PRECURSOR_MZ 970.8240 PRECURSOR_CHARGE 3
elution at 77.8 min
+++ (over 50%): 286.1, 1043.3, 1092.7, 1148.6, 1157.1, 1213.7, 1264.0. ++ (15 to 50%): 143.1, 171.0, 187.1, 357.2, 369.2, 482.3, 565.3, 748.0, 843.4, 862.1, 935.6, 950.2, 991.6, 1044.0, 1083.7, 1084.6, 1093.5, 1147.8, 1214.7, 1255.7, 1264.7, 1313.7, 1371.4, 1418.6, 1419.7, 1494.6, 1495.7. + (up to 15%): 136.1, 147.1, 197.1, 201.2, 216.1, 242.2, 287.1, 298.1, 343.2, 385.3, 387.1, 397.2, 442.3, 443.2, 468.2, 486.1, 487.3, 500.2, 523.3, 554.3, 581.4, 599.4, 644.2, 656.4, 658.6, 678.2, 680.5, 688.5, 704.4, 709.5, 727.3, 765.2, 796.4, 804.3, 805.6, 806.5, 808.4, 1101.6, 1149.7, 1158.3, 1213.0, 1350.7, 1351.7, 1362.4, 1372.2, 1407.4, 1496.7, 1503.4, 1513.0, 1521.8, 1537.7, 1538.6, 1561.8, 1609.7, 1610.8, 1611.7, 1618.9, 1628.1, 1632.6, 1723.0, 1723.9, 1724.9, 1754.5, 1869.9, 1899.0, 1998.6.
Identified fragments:
1043.3 → y17++
1264.0 → y21++
286.1 → b3
1092.7 → y18++
1213.7 → y9
357.2 → a4
935.6 → y15++
565.3 → y4
862.1 → y14++
1494.6 → y12
143.1 → a2
1495.7 → y12 iso1
1214.7 → y9 iso1
171.0 → b2
748.0 → y12++
843.4 → y6
727.3 → b7
486.1 → b5
1213.0 → y20++
468.2 → b5-H2O
805.6 → y13++
581.4 → b6-H2O
1610.8 → y13 iso1
1407.4 → y11
808.4 → b8-H2O
1609.7 → y13
385.3 → b4
599.4 → b6
796.4 → y13-H2O++
136.1 → Imm-Y
704.4 → y11++
1350.7 → y10
147.1 → y1
680.5 → y5
1723.0 → y14
1869.9 → y15
Proposed peptide: VADVTLQVSQFIDSGHLQEYDRVYK
Posterior probability: 0.99
Modified residues: none
Molecular formula: C130H200N34O42
Precursor error: -2.0 ppm
Share of listed intensity explained: 47%
Backbone bonds with an ion: 18 of 24
Observed mass: 2909.450 Da

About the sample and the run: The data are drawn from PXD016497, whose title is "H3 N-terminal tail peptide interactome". Sampled organism(s): Xenopus laevis. Sample conditions: material: egg extract; extract: biotinylated H3.3 N-terminal tail peptide pull-down, streptavidin beads. Proteins were subjected to digestion with trypsin. The mass spectrometer used was Orbitrap Fusion, with HCD as the fragmentation method. MS2 resolution: low (0.5 m/z tolerance).